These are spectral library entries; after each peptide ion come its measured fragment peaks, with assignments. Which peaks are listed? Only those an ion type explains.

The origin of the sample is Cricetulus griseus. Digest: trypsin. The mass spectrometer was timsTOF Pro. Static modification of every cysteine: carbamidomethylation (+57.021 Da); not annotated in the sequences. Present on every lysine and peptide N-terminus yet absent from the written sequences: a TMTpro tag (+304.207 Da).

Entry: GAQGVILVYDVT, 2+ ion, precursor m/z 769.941
<p m="101.07" h="2"/> immonium Q;
<p m="136.08" h="28"/> immonium Y;
<p m="199.18" h="2"/> internal-IL-CO;
<p m="227.18" h="1"/> internal-IL;
<p m="433.27" h="2"/> b2;
<p m="491.25" h="3"/> internal-LVYD;
<p m="561.33" h="10"/> b3;
<p m="618.35" h="26"/> b4;
<p m="689.43" h="17"/> a5;
<p m="700.40" h="1"/> b5-NH3;
<p m="717.42" h="100"/> b5;
<p m="830.50" h="75"/> b6;
<p m="943.59" h="37"/> b7;
<p m="1042.66" h="6"/> b8;
<p m="1089.58" h="1"/> y10-NH3;
<p m="1320.74" h="1"/> b10
Assignment confidence: high

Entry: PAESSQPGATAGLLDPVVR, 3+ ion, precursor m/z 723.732
<p m="101.07" h="5"/> immonium Q;
<p m="158.09" h="12"/> y1-NH3;
<p m="175.12" h="39"/> y1;
<p m="226.12" h="7"/> internal-PGA;
<p m="274.19" h="6"/> y2;
<p m="301.15" h="3"/> internal-GATA;
<p m="453.28" h="17"/> y4-NH3;
<p m="470.31" h="100"/> y4;
<p m="473.30" h="36"/> b2;
<p m="568.30" h="9"/> y5-NH3;
<p m="585.33" h="13"/> y5;
<p m="602.34" h="37"/> b3;
<p m="689.38" h="25"/> b4;
<p m="698.42" h="25"/> y6;
<p m="748.41" h="4"/> a5;
<p m="758.40" h="13"/> b5-H2O;
<p m="775.42" h="2"/> y16-H2O²⁺;
<p m="776.41" h="15"/> b5;
<p m="811.50" h="13"/> y7;
<p m="868.52" h="37"/> y8;
<p m="876.47" h="16"/> a6;
<p m="886.46" h="7"/> b6-H2O;
<p m="904.46" h="23"/> b6;
<p m="939.57" h="29"/> y9;
<p m="1040.62" h="15"/> y10;
<p m="1111.66" h="3"/> y11;
<p m="1168.66" h="6"/> y12;
<p m="1454.74" h="6"/> b13-NH3
Assignment confidence: high

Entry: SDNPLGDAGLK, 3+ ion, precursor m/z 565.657
<p m="305.21" h="1"/> cleaved tag;
<p m="383.19" h="2"/> internal-PLGD;
<p m="392.24" h="2"/> b1;
<p m="451.32" h="13"/> y1;
<p m="507.27" h="33"/> b2;
<p m="593.32" h="17"/> a3;
<p m="603.30" h="4"/> b3-H2O;
<p m="621.31" h="100"/> b3;
<p m="621.42" h="8"/> y3;
<p m="692.46" h="5"/> y4;
<p m="864.52" h="4"/> y6;
<p m="1131.57" h="1"/> b9
Assignment confidence: high